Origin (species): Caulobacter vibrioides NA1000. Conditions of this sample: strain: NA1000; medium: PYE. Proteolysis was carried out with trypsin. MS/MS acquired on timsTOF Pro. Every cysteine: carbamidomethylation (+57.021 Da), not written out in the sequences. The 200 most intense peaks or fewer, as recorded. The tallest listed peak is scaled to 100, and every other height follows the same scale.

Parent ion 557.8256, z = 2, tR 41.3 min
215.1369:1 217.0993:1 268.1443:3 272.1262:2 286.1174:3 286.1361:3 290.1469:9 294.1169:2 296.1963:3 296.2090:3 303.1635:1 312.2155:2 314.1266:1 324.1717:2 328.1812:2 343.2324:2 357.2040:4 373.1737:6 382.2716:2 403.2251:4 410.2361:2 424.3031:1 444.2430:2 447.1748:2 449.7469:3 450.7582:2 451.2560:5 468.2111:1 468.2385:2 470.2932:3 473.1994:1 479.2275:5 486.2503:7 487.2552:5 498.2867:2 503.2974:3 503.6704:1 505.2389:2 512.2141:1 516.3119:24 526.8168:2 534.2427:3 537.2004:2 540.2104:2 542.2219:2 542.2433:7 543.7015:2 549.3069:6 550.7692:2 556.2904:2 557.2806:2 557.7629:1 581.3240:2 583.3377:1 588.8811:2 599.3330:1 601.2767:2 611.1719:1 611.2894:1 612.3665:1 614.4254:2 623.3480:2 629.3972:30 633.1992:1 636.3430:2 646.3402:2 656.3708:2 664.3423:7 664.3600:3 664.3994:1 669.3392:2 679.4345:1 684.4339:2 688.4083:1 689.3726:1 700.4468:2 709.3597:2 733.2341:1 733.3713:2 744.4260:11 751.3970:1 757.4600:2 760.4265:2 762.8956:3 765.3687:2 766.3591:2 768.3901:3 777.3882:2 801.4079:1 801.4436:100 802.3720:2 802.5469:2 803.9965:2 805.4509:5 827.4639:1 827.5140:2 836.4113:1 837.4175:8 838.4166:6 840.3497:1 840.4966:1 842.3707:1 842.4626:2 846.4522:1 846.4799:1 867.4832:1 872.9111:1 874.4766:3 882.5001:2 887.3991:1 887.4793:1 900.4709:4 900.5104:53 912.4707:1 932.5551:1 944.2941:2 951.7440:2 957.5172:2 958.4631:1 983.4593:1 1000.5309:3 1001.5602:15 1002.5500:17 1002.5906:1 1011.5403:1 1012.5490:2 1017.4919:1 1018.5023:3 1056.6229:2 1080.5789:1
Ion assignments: y2+ (290.15), y3+ (403.23), y4+ (516.31), y5+ (629.40), y6+ (744.43), y7+ (801.44), y8+ (900.51), y8++ (450.76), y9+ (1001.56), b2+ (215.14), b5+ (486.25), b6+ (599.33), y5-NH3+ (612.37), y8-H2O+ (882.50), b3-H2O+ (296.20), b5-H2O+ (468.24), b6-H2O+ (581.32), precursor-NH3++ (549.31), int GDI (286.14)
Likeliest peptide: ITVGDIIIDR
Assignment confidence: confident
Formula: C49H87N13O16
Monoisotopic mass: 1113.6394 Da
Explained intensity: 52%
Species: Caulobacter vibrioides
Measured neutral mass: 1113.637 Da
Residues whose order the peaks leave open: D9-R10